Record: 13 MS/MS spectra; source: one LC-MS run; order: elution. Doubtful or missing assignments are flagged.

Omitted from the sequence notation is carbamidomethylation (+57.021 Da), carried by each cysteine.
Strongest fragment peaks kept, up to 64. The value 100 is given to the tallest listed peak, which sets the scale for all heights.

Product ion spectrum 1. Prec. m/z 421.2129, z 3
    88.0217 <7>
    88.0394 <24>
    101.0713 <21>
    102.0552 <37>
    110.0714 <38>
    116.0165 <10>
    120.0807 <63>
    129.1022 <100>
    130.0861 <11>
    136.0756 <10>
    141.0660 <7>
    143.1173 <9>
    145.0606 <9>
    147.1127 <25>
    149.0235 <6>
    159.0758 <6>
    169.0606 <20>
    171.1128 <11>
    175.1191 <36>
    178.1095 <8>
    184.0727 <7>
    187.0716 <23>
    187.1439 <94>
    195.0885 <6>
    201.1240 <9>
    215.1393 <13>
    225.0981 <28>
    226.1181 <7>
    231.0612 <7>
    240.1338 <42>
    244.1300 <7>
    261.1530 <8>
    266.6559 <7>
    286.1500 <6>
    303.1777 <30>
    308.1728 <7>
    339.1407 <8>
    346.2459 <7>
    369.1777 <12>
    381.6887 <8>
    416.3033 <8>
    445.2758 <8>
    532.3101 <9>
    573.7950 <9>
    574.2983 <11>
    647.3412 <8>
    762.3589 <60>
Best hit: EGVTIDDGEKAK
Confidence in the match: confident
Alternatives: none close
PTMs: none; Calculated mass: 1260.6198 Da; Bonds covered: 6 of 11; Taxon: Caenorhabditis elegans; Stretches of unproven order: E1-G2, V3-I5, G8-E9, K10-A11
Fragment ions:
| m/z | ion |
|---|---|
| 147.11 | y1 |
| 346.25 | y3 |
| 532.31 | y5 |
| 266.66 | y5++ |
| 647.34 | y6 |
| 762.36 | y7 |
| 381.69 | y7++ |
| 187.07 | b2 |
| 129.10 | y1-H2O |
| 130.09 | y1-NH3 |
| 201.12 | y2-NH3 |
| 169.06 | b2-H2O |
| 369.18 | b4-H2O |
| 102.06 | a1 |
| 159.08 | a2 |
| 88.04 | imm. D |

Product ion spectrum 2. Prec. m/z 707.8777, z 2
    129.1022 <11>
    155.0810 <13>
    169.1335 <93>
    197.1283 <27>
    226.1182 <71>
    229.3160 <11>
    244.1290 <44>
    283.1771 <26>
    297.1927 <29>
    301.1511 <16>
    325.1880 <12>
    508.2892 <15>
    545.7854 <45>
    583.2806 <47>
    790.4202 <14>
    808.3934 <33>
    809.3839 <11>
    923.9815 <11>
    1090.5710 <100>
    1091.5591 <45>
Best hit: GAPVPGKPGAPGQGPQ
Confidence in the match: fairly confident
Alternatives: none close
PTMs: none; Calculated mass: 1413.7365 Da; Bonds covered: 6 of 15; Taxon: Caenorhabditis elegans; Stretches of unproven order: G1-P3, P5-K7, P8-A10, P11-Q13, P15-Q16
Fragment ions:
| m/z | ion |
|---|---|
| 244.13 | y2 |
| 301.15 | y3 |
| 583.28 | y6 |
| 808.39 | y9 |
| 1090.57 | y12 |
| 545.79 | y12++ |
| 226.12 | b3 |
| 325.19 | b4 |
| 297.19 | a4 |
| 155.08 | internal-PG |
| 169.13 | internal-PV-CO |
| 197.13 | internal-PV |
| 283.18 | internal-PGK |
| 508.29 | internal-PGKPGA |

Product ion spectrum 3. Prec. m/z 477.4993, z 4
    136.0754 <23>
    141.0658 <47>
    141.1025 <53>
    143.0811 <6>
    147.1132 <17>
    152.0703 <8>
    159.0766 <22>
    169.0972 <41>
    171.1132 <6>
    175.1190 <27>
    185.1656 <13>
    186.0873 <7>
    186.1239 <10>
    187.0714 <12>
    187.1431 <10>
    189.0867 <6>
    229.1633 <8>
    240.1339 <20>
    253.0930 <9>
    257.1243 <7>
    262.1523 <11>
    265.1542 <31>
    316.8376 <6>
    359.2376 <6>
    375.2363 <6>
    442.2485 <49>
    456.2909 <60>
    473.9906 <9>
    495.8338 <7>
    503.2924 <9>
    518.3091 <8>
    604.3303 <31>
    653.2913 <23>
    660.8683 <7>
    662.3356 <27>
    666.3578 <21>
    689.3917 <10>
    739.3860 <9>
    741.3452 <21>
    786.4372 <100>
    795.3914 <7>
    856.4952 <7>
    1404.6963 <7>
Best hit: ADGSGQAIHDVSGQKPIAR
Confidence in the match: fairly confident
Alternatives: none close
PTMs: none; Calculated mass: 1905.9657 Da; Bonds covered: 7 of 18; Taxon: Caenorhabditis elegans; Stretches of unproven order: A1-D2, G3-A7, H9-V11, S12-K15, I17-A18
Fragment ions:
| m/z | ion |
|---|---|
| 175.12 | y1 |
| 359.24 | y3 |
| 456.29 | y4 |
| 856.50 | y8 |
| 604.33 | y11++ |
| 660.87 | y12++ |
| 187.07 | b2 |
| 653.29 | b14-H2O++ |
| 159.08 | a2 |
| 257.12 | internal-GQA |

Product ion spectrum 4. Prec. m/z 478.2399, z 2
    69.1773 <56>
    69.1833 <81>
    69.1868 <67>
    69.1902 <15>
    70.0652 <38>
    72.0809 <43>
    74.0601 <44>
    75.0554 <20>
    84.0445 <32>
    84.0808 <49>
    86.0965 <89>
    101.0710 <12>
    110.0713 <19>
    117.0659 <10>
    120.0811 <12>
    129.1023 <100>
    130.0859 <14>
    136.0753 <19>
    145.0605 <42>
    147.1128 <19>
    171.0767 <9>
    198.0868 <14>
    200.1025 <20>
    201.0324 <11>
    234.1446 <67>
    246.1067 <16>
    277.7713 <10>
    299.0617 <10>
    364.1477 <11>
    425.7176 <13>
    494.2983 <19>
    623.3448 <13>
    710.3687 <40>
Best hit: SGTSEFLSK
Confidence in the match: confident
Alternatives: none close
PTMs: none; Calculated mass: 954.4658 Da; Bonds covered: 6 of 8; Taxon: Caenorhabditis elegans; Stretches of unproven order: S1-G2, F6-L7
Fragment ions:
| m/z | ion |
|---|---|
| 147.11 | y1 |
| 234.14 | y2 |
| 494.30 | y4 |
| 623.34 | y5 |
| 710.37 | y6 |
| 145.06 | b2 |
| 246.11 | b3 |
| 129.10 | y1-H2O |
| 130.09 | y1-NH3 |
| 425.72 | y8-H2O++ |
| 117.07 | a2 |
| 364.15 | internal-SEF |
| 74.06 | imm. T |
| 84.04 | imm. E-H2O |
| 84.08 | imm. K-NH3 |
| 86.10 | imm. L/I |
| 120.08 | imm. F |

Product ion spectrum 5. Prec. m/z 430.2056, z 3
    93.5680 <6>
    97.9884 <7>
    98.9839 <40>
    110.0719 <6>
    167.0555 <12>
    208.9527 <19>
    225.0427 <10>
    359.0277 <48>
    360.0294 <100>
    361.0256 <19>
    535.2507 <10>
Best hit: HIEM[+15.9949]QVLCDK
Confidence in the match: tentative
Alternatives: none close
Fragment ions:
| m/z | ion |
|---|---|
| 535.25 | y4 |
| 110.07 | imm. H |

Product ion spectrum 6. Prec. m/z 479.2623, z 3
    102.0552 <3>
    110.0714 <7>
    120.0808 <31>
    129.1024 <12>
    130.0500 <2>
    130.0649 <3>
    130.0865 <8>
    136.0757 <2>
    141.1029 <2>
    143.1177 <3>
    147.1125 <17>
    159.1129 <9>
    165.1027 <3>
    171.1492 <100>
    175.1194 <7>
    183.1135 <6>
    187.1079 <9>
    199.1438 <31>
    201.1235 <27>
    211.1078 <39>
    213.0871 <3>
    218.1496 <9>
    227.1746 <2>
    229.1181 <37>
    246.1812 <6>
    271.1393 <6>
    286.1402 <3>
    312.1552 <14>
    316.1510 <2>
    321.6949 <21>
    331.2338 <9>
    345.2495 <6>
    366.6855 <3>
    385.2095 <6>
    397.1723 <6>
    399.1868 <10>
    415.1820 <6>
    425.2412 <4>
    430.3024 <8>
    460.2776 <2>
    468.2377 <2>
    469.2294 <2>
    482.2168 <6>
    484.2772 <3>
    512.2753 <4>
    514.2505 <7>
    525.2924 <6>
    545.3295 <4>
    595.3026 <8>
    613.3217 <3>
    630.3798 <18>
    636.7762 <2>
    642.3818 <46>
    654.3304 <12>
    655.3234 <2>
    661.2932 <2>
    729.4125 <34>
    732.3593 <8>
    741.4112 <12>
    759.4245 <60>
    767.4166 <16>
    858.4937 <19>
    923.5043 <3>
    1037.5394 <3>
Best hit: IDAVNGVIEVNHR
Confidence in the match: fairly confident
Alternatives: none close
PTMs: none; Calculated mass: 1434.7579 Da; Bonds covered: 7 of 12; Taxon: Caenorhabditis elegans; Stretches of unproven order: I1-D2, A3-V4, G6-V7, V10-H12
Fragment ions:
| m/z | ion |
|---|---|
| 175.12 | y1 |
| 525.29 | y4 |
| 654.33 | y5 |
| 767.42 | y6 |
| 923.50 | y8 |
| 1037.54 | y9 |
| 229.12 | b2 |
| 211.11 | b2-H2O |
| 201.12 | a2 |
| 271.14 | internal-VNG |
| 286.14 | internal-DAV |
| 102.06 | imm. E |
| 110.07 | imm. H |
Looks chimeric with: VVEGLDVVK (2+), giving y1 147.11, b2 199.14, y2 246.18, y3 345.25, b4 385.21, y4 460.28, b6 613.32, y6 630.38, y7 759.42, y8 858.49

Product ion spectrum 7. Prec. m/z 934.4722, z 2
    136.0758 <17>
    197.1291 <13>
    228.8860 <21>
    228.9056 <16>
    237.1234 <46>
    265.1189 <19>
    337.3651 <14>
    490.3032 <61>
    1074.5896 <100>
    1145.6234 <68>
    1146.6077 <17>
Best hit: TYTDEIAPIDSATPVFK
Confidence in the match: fairly confident
Alternatives: none close
PTMs: none; Calculated mass: 1866.9251 Da; Bonds covered: 4 of 16; Taxon: Caenorhabditis elegans; Stretches of unproven order: T1-Y2, T3-I6, P8-T13, P14-K17
Fragment ions:
| m/z | ion |
|---|---|
| 490.30 | y4 |
| 1074.59 | y10 |
| 1145.62 | y11 |
| 265.12 | b2 |
| 237.12 | a2 |
| 197.13 | internal-PV |
| 136.08 | imm. Y |

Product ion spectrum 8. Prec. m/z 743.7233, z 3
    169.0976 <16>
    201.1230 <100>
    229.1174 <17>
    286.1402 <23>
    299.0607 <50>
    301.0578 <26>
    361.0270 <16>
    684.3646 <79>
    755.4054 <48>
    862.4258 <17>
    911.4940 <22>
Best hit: DIGYLSNVNLGTAGVAPSAANPK
Confidence in the match: fairly confident
Alternatives: none close
PTMs: none; Calculated mass: 2228.1437 Da; Bonds covered: 6 of 22; Taxon: Caenorhabditis elegans; Stretches of unproven order: D1-I2, Y4-V8, N9-A13, G14-V15, P17-K23
Fragment ions:
| m/z | ion |
|---|---|
| 684.36 | y7 |
| 755.41 | y8 |
| 911.49 | y10 |
| 229.12 | b2 |
| 286.14 | b3 |
| 862.43 | b8 |
| 201.12 | a2 |
| 169.10 | internal-AP |

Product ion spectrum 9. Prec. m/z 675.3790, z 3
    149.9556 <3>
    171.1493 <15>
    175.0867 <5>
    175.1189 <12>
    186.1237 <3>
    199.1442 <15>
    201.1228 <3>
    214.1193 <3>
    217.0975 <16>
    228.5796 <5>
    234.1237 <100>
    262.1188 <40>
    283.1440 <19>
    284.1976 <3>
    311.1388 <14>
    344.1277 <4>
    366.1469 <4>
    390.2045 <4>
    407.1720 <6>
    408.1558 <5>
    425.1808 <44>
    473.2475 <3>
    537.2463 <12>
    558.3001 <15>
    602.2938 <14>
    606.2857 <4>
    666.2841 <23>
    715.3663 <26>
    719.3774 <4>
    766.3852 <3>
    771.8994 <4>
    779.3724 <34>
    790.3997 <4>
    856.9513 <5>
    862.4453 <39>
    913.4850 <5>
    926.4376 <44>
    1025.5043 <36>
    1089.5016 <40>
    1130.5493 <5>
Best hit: VVLGLLDLASNNEKPGTQR
Confidence in the match: fairly confident
Alternatives: none close
PTMs: none; Calculated mass: 2023.1062 Da; Bonds covered: 6 of 18; Taxon: Caenorhabditis elegans; Stretches of unproven order: G4-L5, L6-A9, S10-K14, P15-Q18
Fragment ions:
| m/z | ion |
|---|---|
| 175.12 | y1 |
| 558.30 | y5 |
| 1130.55 | y10 |
| 771.90 | y14++ |
| 856.95 | y16++ |
| 913.49 | y17++ |
| 199.14 | b2 |
| 1025.50 | y9-H2O |
| 171.15 | a2 |
| 284.20 | internal-LGL |
Looks chimeric with: NFYFLEM[+15.9949]NTR (2+), giving b2 262.12, b3 425.18, y4 537.25, y5 666.28, y6 779.37, y7 926.44, y8 1089.50

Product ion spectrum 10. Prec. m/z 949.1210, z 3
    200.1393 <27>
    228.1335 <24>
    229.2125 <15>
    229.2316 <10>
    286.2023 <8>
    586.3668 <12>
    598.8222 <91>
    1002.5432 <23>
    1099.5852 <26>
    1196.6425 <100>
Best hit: NINTQIEDDSETSTTPPGPFDANLLR
Confidence in the match: tentative
Alternatives: none close
Fragment ions:
| m/z | ion |
|---|---|
| 586.37 | y5 |
| 1002.54 | y9 |
| 1099.59 | y10 |
| 1196.64 | y11 |
| 598.82 | y11++ |
| 228.13 | b2 |
| 200.14 | a2 |

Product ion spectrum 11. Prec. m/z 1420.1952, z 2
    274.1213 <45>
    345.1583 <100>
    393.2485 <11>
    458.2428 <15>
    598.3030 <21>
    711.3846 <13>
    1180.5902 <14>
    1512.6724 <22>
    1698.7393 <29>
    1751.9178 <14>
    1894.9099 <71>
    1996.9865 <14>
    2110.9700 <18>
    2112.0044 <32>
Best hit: CLALGTIDTPVSVSNMNLEDSTQFVK
Confidence in the match: fairly confident
Alternatives: none close
PTMs: only the fixed ones; Calculated mass: 2838.3779 Da; Bonds covered: 8 of 25; Taxon: Caenorhabditis elegans; Stretches of unproven order: C1-L2, G5-I7, D8-T9, P10-V13, S14-M16, N17-Q23, F24-K26
Fragment ions:
| m/z | ion |
|---|---|
| 393.25 | y3 |
| 1180.59 | y10 |
| 1512.67 | y13 |
| 1894.91 | y17 |
| 2110.97 | y19 |
| 274.12 | b2 |
| 345.16 | b3 |
| 458.24 | b4 |
| 598.30 | b6-H2O |
| 711.38 | b7-H2O |

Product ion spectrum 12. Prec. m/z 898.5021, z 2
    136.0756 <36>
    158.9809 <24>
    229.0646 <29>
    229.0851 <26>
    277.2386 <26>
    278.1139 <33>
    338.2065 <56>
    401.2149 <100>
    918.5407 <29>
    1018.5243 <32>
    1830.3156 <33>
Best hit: [-17.0265]-QLLEVLDNKFVIPER
Confidence in the match: tentative
Alternatives: none close
Fragment ions:
| m/z | ion |
|---|---|
| 401.21 | y3 |
| 338.21 | b3 |

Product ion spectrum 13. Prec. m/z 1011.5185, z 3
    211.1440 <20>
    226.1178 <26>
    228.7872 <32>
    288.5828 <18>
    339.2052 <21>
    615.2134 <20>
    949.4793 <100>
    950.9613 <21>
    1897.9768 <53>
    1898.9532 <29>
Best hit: GAPIFAFSSGTVPCNENLAQLMDLVRPK
Confidence in the match: tentative
Alternatives: none close
Fragment ions:
| m/z | ion |
|---|---|
| 1897.98 | y16 |
| 949.48 | y16++ |
| 226.12 | b3 |
| 339.21 | b4 |
| 211.14 | internal-PI |

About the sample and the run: In terms of species, the sample is from Caenorhabditis elegans. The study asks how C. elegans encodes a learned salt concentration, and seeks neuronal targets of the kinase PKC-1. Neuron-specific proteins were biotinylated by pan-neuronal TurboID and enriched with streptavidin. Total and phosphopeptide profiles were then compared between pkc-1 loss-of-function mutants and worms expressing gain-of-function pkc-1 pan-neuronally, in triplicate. Recorded for this sample: material: whole animals, neuronal proteins labelled by TurboID; genotype: pkc-1(nj3) loss of function; pan-neuronal TurboID; time: young adult; extract: streptavidin-enriched proteins, total peptides. Digestion was done with trypsin. Fragmentation was carried out by HCD, with Q Exactive HF as the instrument.